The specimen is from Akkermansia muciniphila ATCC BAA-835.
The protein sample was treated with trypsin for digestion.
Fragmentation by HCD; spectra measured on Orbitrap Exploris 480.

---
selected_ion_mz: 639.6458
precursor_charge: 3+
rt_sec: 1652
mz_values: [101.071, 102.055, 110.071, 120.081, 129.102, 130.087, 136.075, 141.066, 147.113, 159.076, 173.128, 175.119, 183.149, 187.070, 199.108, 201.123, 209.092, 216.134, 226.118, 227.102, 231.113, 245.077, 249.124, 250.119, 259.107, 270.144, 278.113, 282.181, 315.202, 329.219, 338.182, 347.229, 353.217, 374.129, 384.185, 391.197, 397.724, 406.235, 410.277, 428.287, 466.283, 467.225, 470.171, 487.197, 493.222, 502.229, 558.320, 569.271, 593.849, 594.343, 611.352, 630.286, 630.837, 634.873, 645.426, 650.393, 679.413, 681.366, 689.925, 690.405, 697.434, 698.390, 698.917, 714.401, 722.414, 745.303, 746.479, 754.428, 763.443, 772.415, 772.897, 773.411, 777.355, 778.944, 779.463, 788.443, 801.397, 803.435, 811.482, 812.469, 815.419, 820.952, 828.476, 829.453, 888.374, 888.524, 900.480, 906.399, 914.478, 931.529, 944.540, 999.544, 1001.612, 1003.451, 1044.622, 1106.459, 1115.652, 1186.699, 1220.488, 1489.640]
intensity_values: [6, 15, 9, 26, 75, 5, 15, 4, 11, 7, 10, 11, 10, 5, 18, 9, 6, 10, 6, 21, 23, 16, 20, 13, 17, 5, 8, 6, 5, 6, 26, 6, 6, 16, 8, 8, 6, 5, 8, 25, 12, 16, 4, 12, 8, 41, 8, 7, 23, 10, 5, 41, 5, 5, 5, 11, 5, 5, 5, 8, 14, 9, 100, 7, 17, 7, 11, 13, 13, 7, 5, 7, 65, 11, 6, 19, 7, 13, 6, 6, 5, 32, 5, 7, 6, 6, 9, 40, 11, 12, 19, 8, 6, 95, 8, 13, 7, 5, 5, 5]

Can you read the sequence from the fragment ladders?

The precursor m/z of 639.6458 at charge 3+ translates to a neutral mass of 1915.916 Da.

y series, C-terminal residue first, counted from water plus a proton (19.018):
y1 175.119: +156.101 = R
y2 338.182: +163.063 = Y
y3 467.225: +129.043 = E
y4 630.286: +163.061 = Y
y5 777.355: +147.069 = F
y6 906.399: +129.044 = E
y7 1003.451: +97.052 = P
y8 1106.459: +103.008 = C
y(n) 1489.640: +383.181 = a gap that this step does not resolve
Mass difference, last y ion to MH+: 427.28 = a gap that this step does not resolve

b series, reading in from the N-terminus, initial value a proton (1.007):
b2 201.123: +200.116 = a gap that could be L/I + S, or T + V
b3 329.219: +128.096 = K
b4 428.287: +99.068 = V
b(n) 914.478: +486.191 = a gap that this step does not resolve

Sequence with mass gaps: [200.116]KV[383.181]CPEFYEYR.

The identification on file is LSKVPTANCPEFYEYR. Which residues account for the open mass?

LS accounts for the 200.116 gap (calc. 200.116).
PTAN accounts for the 383.181 gap (calc. 383.180).
Whole peptide: calculated 1915.914 Da, measured 1915.916.

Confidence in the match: secure
Fragment ions: y1 175.119; y2 338.182; y3 467.225; y4 630.286; y5 777.355; y6 906.399; y7 1003.451; y7^2 502.229; y8 1106.459; y12 1489.640; b2 201.123; b3 329.219; b4 428.287; b8^2 406.235; b9 914.478; y7-18^2 493.222; b4-18 410.277; b7-18 679.413; b8-17^2 397.724; a2 173.128; PTA internal 270.144; SKV internal 315.202; PTAN internal 384.185; PTANC internal 487.197; imm. E 102.055; imm. F 120.081; imm. Y 136.075